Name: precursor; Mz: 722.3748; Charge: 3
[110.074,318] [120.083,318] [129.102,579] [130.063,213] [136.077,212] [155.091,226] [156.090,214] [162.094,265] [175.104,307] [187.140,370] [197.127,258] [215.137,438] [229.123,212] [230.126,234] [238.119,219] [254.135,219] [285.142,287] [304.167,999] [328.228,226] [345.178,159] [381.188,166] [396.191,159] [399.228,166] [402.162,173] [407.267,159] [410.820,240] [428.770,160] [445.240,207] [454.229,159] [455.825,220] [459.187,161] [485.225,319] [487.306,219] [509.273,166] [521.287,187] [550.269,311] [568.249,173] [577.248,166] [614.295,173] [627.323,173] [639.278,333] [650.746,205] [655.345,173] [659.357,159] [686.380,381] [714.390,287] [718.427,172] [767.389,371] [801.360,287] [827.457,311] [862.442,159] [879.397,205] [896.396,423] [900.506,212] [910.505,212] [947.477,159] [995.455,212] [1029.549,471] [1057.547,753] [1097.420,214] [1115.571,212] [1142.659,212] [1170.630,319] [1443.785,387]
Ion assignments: 304.167 is y2, 639.278 is y5, 896.396 is y7, 995.455 is y8, 215.137 is b2, 714.390 is b6, 827.457 is b7, 1057.547 is b9, 1170.630 is b10, 402.162 is y3-NH3, 459.187 is y4-NH3, 879.397 is y7-NH3, 197.127 is b2-H2O, 910.505 is b8-H2O, 187.140 is a2, 686.380 is a6, 1029.549 is a9, 136.077 is imm. Y
Candidates, best first:
1. TIVRDELTEIVEKYGDER (90%)
Error: +0.6 ppm
Bonds covered: 8 of 17
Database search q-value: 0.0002
Source protein: DNA gyrase subunit A (gyrA, Q8NUC6)
Residues: 473-490
Neutral mass: 2164.103 Da

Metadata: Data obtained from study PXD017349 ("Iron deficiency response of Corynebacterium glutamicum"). Source species: Corynebacterium glutamicum ATCC 13032. Conditions of this sample: strain: ATCC 13032; genotype: wild type; material: cells; medium: glucose minimal medium; time: late exponential phase; treatment: regular iron; dose: 36 µM iron. Proteins were digested with trypsin. The data come from TripleTOF 6600.